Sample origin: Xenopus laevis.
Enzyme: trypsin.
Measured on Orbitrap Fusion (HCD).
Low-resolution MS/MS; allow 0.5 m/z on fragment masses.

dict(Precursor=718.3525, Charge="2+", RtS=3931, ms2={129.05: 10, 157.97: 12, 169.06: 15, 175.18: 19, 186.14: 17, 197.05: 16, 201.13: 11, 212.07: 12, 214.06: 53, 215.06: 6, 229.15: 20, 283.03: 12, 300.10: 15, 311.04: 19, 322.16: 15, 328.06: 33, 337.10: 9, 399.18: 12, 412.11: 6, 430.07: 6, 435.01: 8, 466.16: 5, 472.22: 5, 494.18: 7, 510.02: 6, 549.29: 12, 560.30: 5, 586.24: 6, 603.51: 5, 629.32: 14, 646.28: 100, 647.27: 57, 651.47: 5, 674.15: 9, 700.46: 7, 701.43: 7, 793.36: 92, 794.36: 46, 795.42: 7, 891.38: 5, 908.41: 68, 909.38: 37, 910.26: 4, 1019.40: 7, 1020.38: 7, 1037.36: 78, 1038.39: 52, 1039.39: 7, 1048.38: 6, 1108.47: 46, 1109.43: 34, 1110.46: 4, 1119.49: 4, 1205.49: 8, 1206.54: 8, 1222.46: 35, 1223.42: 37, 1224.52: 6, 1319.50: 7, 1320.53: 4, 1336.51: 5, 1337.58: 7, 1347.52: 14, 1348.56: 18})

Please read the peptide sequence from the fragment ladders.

Precursor: m/z 718.3525; charge: 2+; neutral mass: 1434.690 Da.

The y ladder begins at 19.018 (water plus a proton) and is read from the C-terminus:
y1 175.18: +156.16 = R
y2 322.16: +146.98 = F
y4 549.29: +227.13 = possibly A + R, or K/Q + V, or L/I + N
y5 646.28: +96.99 = P
y6 793.36: +147.08 = F
y7 908.41: +115.05 = D
y8 1037.36: +128.95 = E
y9 1108.47: +71.11 = A
y10 1222.46: +113.99 = N
y11 1336.51: +114.05 = N
From the last y ion up to MH+: 99.19 = V

b-ion series, N-terminus onward, starting at 1.007 (a proton):
b2 214.06: +213.05 = possibly G + R, or N + V
b3 328.06: +114.00 = N
b4 399.18: +71.12 = A

Combined: VNNAEDFP[227.13]FR. These steps give only the mass of each gap.

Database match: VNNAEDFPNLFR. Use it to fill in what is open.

- NL: calculated 227.127, observed 227.13
Whole peptide: calculated 1434.689 Da, measured 1434.690.

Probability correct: 0.99
Peak labels:
- 646.28: y_5
- 793.36: y_6
- 1037.36: y_8
- 908.41: y_7
- 214.06: b_2
- 1038.39: y_8 iso1
- 794.36: y_6 iso1
- 1108.47: y_9
- 909.38: y_7 iso1
- 1222.46: y_10
- 1109.43: y_9 iso1
- 328.06: b_3
- 175.18: y_1
- 311.04: b_3-NH3
- 186.14: a_2
- 197.05: b_2-NH3
- 300.10: a_3
- 322.16: y_2
- 629.32: y_5-NH3
- 399.18: b_4
- 157.97: y_1-NH3
- 549.29: y_4
- 1205.49: y_10-NH3
- 1019.40: y_8-H2O
- 1319.50: y_11-NH3
- 1336.51: y_11
- 891.38: y_7-NH3
- 1320.53: y_11-NH3 iso1